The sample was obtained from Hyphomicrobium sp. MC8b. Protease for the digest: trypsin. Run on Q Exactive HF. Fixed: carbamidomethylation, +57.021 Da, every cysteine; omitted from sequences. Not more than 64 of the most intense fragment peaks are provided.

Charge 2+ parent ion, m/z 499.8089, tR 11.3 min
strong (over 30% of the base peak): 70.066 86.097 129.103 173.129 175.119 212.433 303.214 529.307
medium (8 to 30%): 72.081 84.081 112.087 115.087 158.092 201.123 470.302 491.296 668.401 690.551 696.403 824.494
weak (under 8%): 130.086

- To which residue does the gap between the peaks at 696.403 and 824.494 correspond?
  Gap: 128.091 | Match: lysine (K) | Residue mass: 128.095

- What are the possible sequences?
  LSLRPEKR
Reliability: 95%

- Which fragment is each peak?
  175.119 y1; 86.097 imm(L/I); 303.214 y2; 70.066 imm(P); 529.307 y4; 173.129 a2; 84.081 imm(K-17); 824.494 b7; 696.403 b6; 112.087 imm(R-17); 201.123 b2; 491.296 parent-17(2+); 158.092 y1-17; 470.302 b4

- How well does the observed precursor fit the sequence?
  Error 0.0 ppm vs. calculated m/z 499.8089.

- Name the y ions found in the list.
  y1, y2 and y4.

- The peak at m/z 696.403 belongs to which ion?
  For m/z 696.403, the assignment is b6: the first 6 residues (LSLRPE), charge 1+.

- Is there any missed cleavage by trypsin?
  1, namely after K7.